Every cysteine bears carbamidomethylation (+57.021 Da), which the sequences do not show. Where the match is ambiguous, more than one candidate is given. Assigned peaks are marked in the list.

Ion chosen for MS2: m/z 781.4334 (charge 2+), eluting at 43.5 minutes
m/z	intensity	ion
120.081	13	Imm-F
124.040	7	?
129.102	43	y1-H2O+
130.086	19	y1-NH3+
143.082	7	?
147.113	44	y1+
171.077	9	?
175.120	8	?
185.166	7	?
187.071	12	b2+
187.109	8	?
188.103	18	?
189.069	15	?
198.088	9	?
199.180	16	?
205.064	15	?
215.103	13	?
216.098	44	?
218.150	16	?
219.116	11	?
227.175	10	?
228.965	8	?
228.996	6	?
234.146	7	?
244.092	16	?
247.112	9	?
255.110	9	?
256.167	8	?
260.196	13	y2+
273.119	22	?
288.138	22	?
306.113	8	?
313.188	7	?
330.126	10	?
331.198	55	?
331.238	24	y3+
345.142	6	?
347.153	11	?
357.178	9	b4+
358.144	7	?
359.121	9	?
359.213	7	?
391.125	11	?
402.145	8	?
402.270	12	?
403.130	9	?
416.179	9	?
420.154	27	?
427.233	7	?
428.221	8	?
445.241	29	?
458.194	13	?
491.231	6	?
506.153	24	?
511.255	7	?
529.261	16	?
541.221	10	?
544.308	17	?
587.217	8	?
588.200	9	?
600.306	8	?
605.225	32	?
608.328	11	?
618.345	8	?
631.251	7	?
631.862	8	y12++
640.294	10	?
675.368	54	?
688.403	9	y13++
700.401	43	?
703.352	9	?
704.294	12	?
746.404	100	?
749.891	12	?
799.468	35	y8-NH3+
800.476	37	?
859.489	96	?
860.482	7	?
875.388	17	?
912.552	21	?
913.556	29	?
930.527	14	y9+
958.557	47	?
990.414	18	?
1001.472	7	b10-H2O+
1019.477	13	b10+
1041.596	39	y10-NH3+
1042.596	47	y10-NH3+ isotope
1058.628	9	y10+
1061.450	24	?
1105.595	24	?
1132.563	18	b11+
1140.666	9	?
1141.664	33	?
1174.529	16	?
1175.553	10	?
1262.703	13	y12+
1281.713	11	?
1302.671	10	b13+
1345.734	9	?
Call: GEIGFKNDGTLVAIK
Assignment confidence: high, 99%
Formula: C70H116N18O22
Calculated monoisotopic mass: 1560.8512 Da
Error: +0.7 ppm
Cleavages seen: 10 of 14
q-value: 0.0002
Order taken from the database: G1-E2, N7-T10

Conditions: Conditions of this sample: organism: Metallosphaera javensis; material: whole cells; treatment: none (host monoculture). The digestion used trypsin. Run on Orbitrap Exploris 480, fragmented with HCD.